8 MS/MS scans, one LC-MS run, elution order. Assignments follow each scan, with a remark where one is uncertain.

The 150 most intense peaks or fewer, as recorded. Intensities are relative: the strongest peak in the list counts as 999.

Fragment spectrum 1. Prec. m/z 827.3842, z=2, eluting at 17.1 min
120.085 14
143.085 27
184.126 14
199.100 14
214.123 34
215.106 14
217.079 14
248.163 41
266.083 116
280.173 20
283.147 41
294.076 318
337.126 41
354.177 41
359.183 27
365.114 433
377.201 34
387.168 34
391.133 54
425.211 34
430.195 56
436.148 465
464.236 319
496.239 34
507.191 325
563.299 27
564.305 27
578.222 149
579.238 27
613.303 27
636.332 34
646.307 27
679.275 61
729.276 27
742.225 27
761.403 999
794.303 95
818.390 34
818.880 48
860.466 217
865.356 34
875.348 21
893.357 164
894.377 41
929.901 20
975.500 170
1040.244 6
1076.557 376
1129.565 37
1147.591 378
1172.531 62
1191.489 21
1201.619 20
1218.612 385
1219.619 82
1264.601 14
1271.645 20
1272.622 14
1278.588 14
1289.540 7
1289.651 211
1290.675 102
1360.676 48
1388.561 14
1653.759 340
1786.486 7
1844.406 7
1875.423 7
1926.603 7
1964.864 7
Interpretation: no peptide assigned

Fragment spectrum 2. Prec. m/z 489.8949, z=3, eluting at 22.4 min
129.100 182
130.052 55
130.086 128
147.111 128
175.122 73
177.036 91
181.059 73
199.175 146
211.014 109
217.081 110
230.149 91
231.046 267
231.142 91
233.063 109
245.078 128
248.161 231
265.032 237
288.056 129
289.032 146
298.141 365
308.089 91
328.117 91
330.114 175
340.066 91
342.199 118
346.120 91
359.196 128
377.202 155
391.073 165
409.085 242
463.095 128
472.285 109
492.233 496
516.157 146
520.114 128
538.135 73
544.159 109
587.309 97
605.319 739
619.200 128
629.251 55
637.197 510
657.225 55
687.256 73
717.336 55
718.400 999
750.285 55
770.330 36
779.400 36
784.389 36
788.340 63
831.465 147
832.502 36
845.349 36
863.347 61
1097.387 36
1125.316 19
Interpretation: EC[Glutathione]VILIDETK
Conf.: 0.90
Mods: glutathionylation on C2
Calculated mass: 1466.6633 Da
Mass error: -0.3 ppm
Matched intensity: 49%
What each peak is: 718.400 (y6), 605.319 (y5), 637.197 (b3), 492.233 (y4), 248.161 (y2), 377.202 (y3), 130.086 (y1-NH3), 147.111 (y1), 245.078 (DE internal), 359.196 (y3-H2O), 520.114 (b2-H2O), 217.081 (DE-CO internal), 587.309 (y5-H2O), 230.149 (y2-H2O), 538.135 (b2), 863.347 (b5), 750.285 (b4), 845.349 (b5-H2O)

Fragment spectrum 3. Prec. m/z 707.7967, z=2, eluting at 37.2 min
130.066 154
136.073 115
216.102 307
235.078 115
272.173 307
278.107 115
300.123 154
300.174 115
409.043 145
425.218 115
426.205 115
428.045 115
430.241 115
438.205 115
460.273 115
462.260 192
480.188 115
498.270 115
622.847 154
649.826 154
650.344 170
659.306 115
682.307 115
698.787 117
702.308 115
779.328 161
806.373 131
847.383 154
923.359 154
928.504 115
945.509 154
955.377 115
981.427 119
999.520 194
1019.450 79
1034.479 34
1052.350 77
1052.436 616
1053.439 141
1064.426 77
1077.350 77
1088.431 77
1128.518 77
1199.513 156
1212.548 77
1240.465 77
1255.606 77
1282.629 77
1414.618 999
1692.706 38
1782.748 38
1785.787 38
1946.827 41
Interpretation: SQFPSC[Glutathione]WVR
Conf.: 0.85
Mods: glutathionylation on C6
Calculated mass: 1413.5806 Da
Mass error: -1.2 ppm
Matched intensity: 21%
What each peak is: 1052.436 (y6), 216.102 (b2), 1199.513 (y7), 1053.439 (y6 isotope), 698.787 (prec-H2O++), 460.273 (y3), 955.377 (y5), 1240.465 (b8)

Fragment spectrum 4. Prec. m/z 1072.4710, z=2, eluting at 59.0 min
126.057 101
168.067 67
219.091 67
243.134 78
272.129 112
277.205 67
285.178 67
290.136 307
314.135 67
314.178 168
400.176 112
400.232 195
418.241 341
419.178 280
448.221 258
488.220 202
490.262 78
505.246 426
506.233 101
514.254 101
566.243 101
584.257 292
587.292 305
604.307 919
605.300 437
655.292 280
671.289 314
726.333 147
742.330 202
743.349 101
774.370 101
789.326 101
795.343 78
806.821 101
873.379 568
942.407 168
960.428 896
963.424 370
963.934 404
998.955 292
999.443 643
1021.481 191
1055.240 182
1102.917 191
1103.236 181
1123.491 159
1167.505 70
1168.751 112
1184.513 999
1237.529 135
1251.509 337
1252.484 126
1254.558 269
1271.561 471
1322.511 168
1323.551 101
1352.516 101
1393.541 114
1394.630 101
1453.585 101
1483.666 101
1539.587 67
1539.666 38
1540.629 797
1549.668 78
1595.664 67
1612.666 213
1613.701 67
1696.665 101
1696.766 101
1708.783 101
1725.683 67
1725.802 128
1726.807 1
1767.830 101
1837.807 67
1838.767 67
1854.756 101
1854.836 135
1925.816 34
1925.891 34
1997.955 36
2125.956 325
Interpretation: VNYAGVSTN[Deamidated]NYSPDELEAAE
Conf.: 0.90
Lower-ranked matches: VNYAGVSTNN[Deamidated]YSPDELEAAE 0.05
Positional isomers that this scan does not fully resolve.
Mods: deamidation on N9
Calculated mass: 2142.9229 Da
Mass error: +2.1 ppm
Matched intensity: 52%
What each peak is (first sequence): 1184.513 (b11), 604.307 (b6), 960.428 (y9), 1540.629 (y14), 873.379 (y8), 1271.561 (b12), 505.246 (b5), 290.136 (y3), 587.292 (b6-NH3), 584.257 (PDELE internal), 419.178 (y4), 655.292 (PDELEA internal), 448.221 (b4), 1612.666 (b15), 488.220 (b5-NH3), 1021.481 (b10), 942.407 (y9-H2O), 1123.491 (y10), 1237.529 (y11), 1854.836 (b17), 272.129 (y3-H2O), 514.254 (y5-H2O), 774.370 (b8-H2O), 1453.585 (y13), 1483.666 (b14), 243.134 (EL internal), 1167.505 (b11-NH3), 1595.664 (b15-NH3), 1837.807 (b17-NH3), 1925.816 (b18)

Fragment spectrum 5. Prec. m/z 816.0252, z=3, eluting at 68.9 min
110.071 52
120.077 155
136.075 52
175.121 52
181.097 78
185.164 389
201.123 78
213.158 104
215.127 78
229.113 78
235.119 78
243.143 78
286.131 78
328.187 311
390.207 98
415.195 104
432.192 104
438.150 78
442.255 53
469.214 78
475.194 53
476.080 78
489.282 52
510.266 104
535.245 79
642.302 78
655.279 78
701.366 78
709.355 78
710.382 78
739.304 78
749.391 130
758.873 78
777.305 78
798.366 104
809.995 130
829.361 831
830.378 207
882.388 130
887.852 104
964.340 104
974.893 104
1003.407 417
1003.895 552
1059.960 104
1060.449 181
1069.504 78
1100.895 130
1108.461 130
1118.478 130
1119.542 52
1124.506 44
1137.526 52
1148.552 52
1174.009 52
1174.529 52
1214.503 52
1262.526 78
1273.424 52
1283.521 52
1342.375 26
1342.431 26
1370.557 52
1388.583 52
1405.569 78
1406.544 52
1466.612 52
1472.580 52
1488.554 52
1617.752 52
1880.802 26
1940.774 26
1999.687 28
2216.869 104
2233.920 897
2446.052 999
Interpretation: not identified

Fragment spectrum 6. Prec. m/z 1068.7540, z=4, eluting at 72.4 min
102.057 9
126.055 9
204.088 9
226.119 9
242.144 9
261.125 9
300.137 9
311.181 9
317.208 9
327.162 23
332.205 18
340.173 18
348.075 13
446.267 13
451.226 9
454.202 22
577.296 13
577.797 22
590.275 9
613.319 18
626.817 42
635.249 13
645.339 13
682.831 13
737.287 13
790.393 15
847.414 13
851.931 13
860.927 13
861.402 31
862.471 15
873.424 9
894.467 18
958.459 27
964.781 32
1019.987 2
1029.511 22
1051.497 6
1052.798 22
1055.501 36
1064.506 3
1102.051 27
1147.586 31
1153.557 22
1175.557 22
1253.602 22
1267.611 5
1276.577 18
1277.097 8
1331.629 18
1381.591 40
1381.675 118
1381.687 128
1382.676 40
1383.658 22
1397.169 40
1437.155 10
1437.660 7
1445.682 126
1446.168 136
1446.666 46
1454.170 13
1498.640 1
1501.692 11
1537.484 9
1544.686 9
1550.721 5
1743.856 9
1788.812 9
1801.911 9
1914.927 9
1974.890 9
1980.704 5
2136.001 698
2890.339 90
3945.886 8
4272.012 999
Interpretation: TPQPPKLEDM[Oxidation]VEPNQNSFTALESGTS[Phospho]TKIEAESTAEAVK via the M+1 peak
Conf.: 0.15
Lower-ranked matches: TPQPPKLEDM[Oxidation]VEPNQNSFTALES[Phospho]GTSTKIEAESTAEAVK via the M+1 peak 0.15; TPQPPKLEDM[Oxidation]VEPNQNSFTALESGT[Phospho]STKIEAESTAEAVK via the M+1 peak 0.05; TPQPPKLEDM[Oxidation]VEPNQNSFTALESGTST[Phospho]KIEAESTAEAVK via the M+1 peak 0.05
Positional isomers that this scan does not fully resolve.
What each peak is (first sequence): 2136.001 (prec++), 1445.682 (y27++), 1381.675 (b12), 2890.339 (y27), 626.817 (b11++), 1397.169 (y26++), 1382.676 (b12 isotope), 1147.586 (y11), 327.162 (b3), 454.202 (PNQN internal), 1153.557 (b10), 1175.557 (y22++), 1276.577 (b23-H2O++), 1331.629 (y25-NH3++), 446.267 (y4), 682.831 (b12-NH3++), 860.927 (b15++), 1501.692 (y28-NH3++), 1437.155 (y27-NH3++), 1788.812 (y17), 1277.097 (b23-NH3++), 1437.660 (y27-NH3++ isotope), 1051.497 (y20++), 1550.721 (y29-H2O++), 1498.640 (b27++)

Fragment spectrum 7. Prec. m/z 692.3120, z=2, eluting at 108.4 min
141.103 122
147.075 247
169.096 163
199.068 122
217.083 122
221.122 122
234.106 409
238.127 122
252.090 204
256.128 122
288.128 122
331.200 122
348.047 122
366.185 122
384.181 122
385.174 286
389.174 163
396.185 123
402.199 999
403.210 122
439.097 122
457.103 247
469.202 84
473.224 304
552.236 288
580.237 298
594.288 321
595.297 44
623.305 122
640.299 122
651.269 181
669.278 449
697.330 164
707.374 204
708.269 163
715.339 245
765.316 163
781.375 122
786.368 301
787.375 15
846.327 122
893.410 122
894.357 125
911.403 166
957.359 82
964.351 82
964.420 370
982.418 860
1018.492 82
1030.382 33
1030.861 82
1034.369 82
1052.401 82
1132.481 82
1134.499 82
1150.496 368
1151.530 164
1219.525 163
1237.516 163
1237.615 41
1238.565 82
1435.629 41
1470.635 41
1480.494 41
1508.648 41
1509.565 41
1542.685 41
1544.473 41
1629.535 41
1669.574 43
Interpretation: Q[Deamidated]GTFYAGGQAPASQ
Conf.: 0.85
Mods: deamidation on Q1
Calculated mass: 1382.6103 Da
Mass error: -0.6 ppm
Matched intensity: 61%
What each peak is: 402.199 (y4), 982.418 (b10), 669.278 (b6), 234.106 (y2), 964.420 (b10-H2O), 1150.496 (b12), 473.224 (y5), 786.368 (y9), 580.237 (b5-H2O), 385.174 (y4-NH3), 147.075 (y1), 715.339 (y8), 651.269 (b6-H2O), 911.403 (b9), 697.330 (y8-H2O), 169.096 (AP internal), 765.316 (b8-H2O), 1219.525 (b13-H2O), 1237.516 (b13), 894.357 (b9-NH3), 141.103 (AP-CO internal), 217.083 (y2-NH3), 256.128 (PAS internal), 384.181 (y4-H2O), 640.299 (y7-H2O), 469.202 (GTFY internal), 1132.481 (b12-H2O), 787.375 (y9 isotope)

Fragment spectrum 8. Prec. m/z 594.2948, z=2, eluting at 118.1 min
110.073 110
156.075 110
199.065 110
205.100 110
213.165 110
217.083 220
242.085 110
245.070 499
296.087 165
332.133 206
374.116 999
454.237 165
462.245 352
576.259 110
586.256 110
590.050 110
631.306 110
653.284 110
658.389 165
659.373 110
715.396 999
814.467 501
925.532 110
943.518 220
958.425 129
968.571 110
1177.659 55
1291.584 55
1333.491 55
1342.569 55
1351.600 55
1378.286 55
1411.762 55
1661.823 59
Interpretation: DEEVGPVSIDK
Conf.: 0.70
What each peak is: 374.116 (b3), 715.396 (y7), 814.467 (y8), 217.083 (a2), 943.518 (y9), 658.389 (y6)

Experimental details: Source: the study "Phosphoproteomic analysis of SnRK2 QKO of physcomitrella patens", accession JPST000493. Conditions of this sample: organism: Physcomitrella patens. Cleaved with trypsin. Note that the instrument was TripleTOF 5600.